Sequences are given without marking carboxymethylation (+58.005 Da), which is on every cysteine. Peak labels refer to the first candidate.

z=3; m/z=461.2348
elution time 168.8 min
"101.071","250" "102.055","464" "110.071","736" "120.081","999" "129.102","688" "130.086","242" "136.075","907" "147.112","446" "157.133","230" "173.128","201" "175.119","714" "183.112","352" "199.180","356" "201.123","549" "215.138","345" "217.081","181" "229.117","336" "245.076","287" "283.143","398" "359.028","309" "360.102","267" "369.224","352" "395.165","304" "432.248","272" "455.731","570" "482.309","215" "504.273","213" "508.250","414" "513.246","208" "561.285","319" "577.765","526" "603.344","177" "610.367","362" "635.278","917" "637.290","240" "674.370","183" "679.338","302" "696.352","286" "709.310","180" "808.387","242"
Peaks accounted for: 147.112 [y1]; 432.248 [y4]; 561.285 [y5]; 674.370 [y6]; 395.165 [b4]; 508.250 [b5]; 637.290 [b6]; 129.102 [y1-18]; 130.086 [y1-17]; 102.055 [immonium E]; 110.071 [immonium H]
ID: HGEALEALEN(deam)GIK (high, 95%)
Mods: deamidation on N10
Molecular formula: C59H96N16O22
Error: -4.3 ppm
Backbone bonds with an ion: 7 of 12
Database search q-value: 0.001
Residues whose order the peaks leave open: H1-A4, N10-I12

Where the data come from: The study covers Callithrix jacchus and Mus musculus. Experimental condition: health: normal; time: adult; extract: postsynaptic density fraction. Proteins were subjected to digestion with trypsin. How were the spectra acquired? On Q Exactive HF-X, using HCD.